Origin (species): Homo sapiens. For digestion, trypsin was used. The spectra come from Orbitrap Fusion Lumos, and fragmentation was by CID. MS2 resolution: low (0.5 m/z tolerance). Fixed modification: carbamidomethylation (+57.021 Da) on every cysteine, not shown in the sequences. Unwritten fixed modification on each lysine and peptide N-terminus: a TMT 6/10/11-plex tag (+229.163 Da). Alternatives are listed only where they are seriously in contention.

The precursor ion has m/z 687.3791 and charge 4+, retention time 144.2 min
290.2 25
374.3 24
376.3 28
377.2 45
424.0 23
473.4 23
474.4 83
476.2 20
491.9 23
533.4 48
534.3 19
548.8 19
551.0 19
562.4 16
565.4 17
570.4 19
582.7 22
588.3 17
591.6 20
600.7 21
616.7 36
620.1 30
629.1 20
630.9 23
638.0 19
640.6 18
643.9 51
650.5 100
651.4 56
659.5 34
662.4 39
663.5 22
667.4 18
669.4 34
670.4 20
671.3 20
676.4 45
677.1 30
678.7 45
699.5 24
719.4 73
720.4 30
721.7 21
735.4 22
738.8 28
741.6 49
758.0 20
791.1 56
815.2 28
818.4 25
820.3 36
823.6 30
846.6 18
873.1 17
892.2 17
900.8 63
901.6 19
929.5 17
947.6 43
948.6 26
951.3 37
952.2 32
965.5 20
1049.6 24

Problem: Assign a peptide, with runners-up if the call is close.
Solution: LPPLPVTPGMEGAGVVIAVGEGVSDR
How sure: 99%

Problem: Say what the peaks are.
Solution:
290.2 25 y2
374.3 24 unassigned
376.3 28 unassigned
377.2 45 y3
424.0 23 unassigned
473.4 23 unassigned
474.4 83 unassigned
476.2 20 y4
491.9 23 unassigned
533.4 48 y5
534.3 19 y5 isotope
548.8 19 unassigned
551.0 19 unassigned
562.4 16 unassigned
565.4 17 unassigned
570.4 19 unassigned
582.7 22 unassigned
588.3 17 unassigned
591.6 20 unassigned
600.7 21 unassigned
616.7 36 unassigned
620.1 30 unassigned
629.1 20 unassigned
630.9 23 unassigned
638.0 19 unassigned
640.6 18 unassigned
643.9 51 unassigned
650.5 100 b4
651.4 56 b4 isotope
659.5 34 unassigned
662.4 39 y6
663.5 22 y6 isotope
667.4 18 unassigned
669.4 34 unassigned
670.4 20 unassigned
671.3 20 unassigned
676.4 45 unassigned
677.1 30 unassigned
678.7 45 unassigned
699.5 24 unassigned
719.4 73 y7
720.4 30 y7 isotope
721.7 21 unassigned
735.4 22 unassigned
738.8 28 unassigned
741.6 49 unassigned
758.0 20 y16 2+
791.1 56 unassigned
815.2 28 unassigned
818.4 25 y8
820.3 36 unassigned
823.6 30 y17 2+ or b15 2+
846.6 18 b6
873.1 17 b16 2+
892.2 17 unassigned
900.8 63 y19 2+
901.6 19 unassigned
929.5 17 b17 2+
947.6 43 b7
948.6 26 b7 isotope
951.3 37 y20 2+
952.2 32 unassigned
965.5 20 unassigned
1049.6 24 unassigned

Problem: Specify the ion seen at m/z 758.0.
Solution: The peak at m/z 758.0 is assigned to y16 2+, which represents the last 16 residues (EGAGVVIAVGEGVSDR), charge 2+.

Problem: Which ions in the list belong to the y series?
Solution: y2, y3, y4, y5, y6, y7, y8, y16, y19 and y20.

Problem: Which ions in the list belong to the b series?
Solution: b4, b6, b7, b16 and b17.

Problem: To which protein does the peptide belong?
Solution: Synaptic vesicle membrane protein VAT-1 homolog (VAT1, Q99536), residues 103 to 128.